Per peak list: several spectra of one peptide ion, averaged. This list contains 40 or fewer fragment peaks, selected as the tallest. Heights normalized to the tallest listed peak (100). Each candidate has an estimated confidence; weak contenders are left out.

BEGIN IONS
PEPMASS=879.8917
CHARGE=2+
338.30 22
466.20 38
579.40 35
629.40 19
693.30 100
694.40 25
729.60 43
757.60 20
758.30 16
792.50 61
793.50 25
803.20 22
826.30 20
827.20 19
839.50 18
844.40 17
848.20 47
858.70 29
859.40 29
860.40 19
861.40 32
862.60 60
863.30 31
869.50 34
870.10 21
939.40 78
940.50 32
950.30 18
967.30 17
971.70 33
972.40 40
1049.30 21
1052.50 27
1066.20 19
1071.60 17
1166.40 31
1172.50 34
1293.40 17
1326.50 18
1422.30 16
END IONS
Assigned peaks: y(2) (338.30), y(3) (466.20), y(4) (579.40), y(5) (693.30), y(6) (792.50), y(7) (939.40), y(8) (1052.50), y(9) (1166.40), y(10) (1326.50), y(11) 2+ (729.60), b(7) (967.30), b(8) (1066.20), b(10) (1293.40), b(6)-NH3 (803.20), b(7)-NH3 (950.30), b(8)-NH3 (1049.30), y(5) isotope (694.40), y(6) isotope (793.50), y(7) isotope (940.50)
Top hit: WDMC[+57.0215]NLM[+15.9949]VNLQYR - 0.99
Residues whose order the peaks leave open: W1-D2, Y12-R13

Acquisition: Derived from Rattus norvegicus. How were the ions fragmented? By CID. Fragment masses are of low resolution, good to about 0.5 m/z.